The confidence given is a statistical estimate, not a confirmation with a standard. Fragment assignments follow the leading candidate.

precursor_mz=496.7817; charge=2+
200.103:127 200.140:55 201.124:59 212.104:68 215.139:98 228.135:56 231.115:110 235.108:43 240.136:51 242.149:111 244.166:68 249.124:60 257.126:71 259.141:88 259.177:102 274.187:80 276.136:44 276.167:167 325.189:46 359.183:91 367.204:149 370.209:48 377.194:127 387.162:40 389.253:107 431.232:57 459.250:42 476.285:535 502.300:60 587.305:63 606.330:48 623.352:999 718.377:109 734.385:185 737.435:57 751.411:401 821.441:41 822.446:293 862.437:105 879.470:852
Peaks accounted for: int(AQ) 200.103 | int(SI) 201.124 | int(IT) 215.139 | int(FS) 235.108 | b3 242.149 | int(GAQ) 257.126 | y2-NH3 259.141 | int(QF) 276.136 | y2 276.167 | y6-H2O^2 367.204 | b4 370.209 | y3 389.253 | y8-H2O^2 431.232 | y4 476.285 | y5-NH3 606.330 | y5 623.352 | y6-NH3 734.385 | y6 751.411 | y7 822.446 | y8-NH3 862.437 | y8 879.470
Peptide matches:
1) LGAQFSITR, probability 99%
Calculated monoisotopic mass: 991.5451 Da; Error: +3.8 ppm; Intensity explained: 78%; Bonds covered: 7 of 8; Protein: 3-ketoacyl-CoA thiolase, mitochondrial (LOC113515766, A0A6J1WLV3); Protein positions: 170-178; Neutral mass: 991.549 Da; Stretches of unproven order: T8-R9

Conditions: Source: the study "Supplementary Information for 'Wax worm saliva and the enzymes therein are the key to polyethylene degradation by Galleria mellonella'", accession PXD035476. Sample organism: Galleria mellonella. Saliva diluted in Tris-Cl/NaCl/DTT/glycerol buffer; tryptic peptides separated on Easy-nLC 1000 with PepMap C18 (15 cm), 60 min gradient; Q Exactive HF, data-dependent top-15 HCD, positive mode; Sequest/Proteome Discoverer search. Sample details: material: saliva; time: larva; medium: beeswax. Digest: trypsin. Tandem mass spectra were obtained on Q Exactive HF.